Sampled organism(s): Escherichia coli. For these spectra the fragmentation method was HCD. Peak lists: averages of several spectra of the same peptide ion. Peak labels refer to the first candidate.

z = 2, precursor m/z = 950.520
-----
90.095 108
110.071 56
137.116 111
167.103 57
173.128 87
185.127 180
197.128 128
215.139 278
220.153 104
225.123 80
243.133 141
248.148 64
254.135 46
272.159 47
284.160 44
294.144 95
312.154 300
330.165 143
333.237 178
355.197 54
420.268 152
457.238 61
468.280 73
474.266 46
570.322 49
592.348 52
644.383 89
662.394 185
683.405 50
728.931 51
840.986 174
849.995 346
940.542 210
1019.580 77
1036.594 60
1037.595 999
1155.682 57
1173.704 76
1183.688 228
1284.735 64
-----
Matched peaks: {"243.133": "b2 +EI", "330.165": "b3 +S", "225.123": "b2-H2O", "312.154": "b3-H2O", "215.139": "a2"}
Top candidate: EISLM(cam)K(cam)PGSLLINASR(cam), probability 0.60